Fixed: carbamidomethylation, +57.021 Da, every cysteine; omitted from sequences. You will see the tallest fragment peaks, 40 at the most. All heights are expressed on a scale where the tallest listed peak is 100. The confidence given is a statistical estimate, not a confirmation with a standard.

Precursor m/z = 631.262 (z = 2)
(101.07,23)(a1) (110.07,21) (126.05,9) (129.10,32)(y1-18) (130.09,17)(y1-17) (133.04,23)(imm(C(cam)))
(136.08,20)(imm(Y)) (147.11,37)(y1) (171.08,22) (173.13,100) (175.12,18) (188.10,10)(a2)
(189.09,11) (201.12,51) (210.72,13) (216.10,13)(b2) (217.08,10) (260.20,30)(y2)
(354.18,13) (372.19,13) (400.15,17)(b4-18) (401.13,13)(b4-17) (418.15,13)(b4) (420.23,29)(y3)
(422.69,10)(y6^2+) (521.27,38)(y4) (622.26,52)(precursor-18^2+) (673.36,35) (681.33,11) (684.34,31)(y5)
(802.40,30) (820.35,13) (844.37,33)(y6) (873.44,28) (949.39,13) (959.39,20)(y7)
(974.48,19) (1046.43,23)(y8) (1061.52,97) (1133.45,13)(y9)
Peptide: QSSDCYTCLK
Confidence in the match: 0.99
Mods: only the fixed ones
Molecular formula: C50H80N14O20S2
Share of listed intensity explained: 49%
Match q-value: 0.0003
Residues the ladder does not order: none

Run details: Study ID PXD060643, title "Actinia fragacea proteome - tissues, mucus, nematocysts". Derived from Actinia fragacea. Sample details: extract: SDT buffer protein extract, trypsin digest. Digestion was done with trypsin. Analysis was carried out on Q Exactive HF.